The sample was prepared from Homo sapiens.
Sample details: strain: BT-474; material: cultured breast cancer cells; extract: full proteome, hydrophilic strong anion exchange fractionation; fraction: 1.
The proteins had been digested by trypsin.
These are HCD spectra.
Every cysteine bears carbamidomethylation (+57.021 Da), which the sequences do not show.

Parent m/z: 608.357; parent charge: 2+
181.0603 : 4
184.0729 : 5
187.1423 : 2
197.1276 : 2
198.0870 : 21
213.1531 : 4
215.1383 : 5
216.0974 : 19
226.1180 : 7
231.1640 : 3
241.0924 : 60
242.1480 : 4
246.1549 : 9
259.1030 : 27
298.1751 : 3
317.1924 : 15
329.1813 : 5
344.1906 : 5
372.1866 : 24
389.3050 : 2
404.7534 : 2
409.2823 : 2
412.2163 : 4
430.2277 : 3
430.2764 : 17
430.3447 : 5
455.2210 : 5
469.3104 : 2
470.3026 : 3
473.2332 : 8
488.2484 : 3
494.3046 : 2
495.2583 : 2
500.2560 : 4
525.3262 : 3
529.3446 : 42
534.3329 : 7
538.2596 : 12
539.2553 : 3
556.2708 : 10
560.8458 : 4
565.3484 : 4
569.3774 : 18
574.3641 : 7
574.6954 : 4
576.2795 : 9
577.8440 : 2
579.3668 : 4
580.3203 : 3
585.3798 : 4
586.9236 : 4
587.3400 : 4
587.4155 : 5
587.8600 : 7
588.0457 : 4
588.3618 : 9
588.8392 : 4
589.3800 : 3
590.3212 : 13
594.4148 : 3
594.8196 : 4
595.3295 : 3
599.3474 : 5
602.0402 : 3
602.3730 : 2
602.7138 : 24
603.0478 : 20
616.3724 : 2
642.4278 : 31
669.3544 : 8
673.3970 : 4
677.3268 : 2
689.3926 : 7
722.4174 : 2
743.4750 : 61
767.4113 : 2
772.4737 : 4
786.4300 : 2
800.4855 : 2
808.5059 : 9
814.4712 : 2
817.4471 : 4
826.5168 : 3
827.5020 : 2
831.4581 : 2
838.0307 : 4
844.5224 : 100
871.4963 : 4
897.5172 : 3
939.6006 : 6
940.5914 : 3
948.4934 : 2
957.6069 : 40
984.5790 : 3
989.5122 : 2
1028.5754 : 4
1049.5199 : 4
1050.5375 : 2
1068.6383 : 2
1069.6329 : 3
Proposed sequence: [Carbamyl]-SQLTTIVLAAR
Reliability: firm
Other contenders: nothing close
Mods: carbamylation on the N-terminus; Calculated monoisotopic mass: 1214.6983 Da; Explained intensity: 58%; Protein: Putative divalent cation/proton antiporter TMEM165 (TMEM165, Q9HC07); Residues: 253-263; Neutral mass: 1214.699 Da
Annotated peaks: 246.15 = y2, 317.19 = y3, 430.28 = y4, 529.34 = y5, 642.43 = y6, 743.48 = y7, 844.52 = y8, 957.61 = y9, 259.10 = b2, 372.19 = b3, 473.23 = b4, 786.43 = b7, 826.52 = y8-H2O, 827.50 = y8-NH3, 939.60 = y9-H2O, 470.30 = y9-H2O^2+, 1068.64 = y10-NH3, 534.33 = y10-H2O^2+, 241.09 = b2-H2O, 455.22 = b4-H2O, 556.27 = b5-H2O, 669.35 = b6-H2O, 344.19 = a3, 599.35 = parent-H2O^2+, 187.14 = int. LT-CO, 197.13 = int. LT-H2O, 215.14 = int. LT, 242.15 = int. QL, 1069.63 = y10-NH3 13C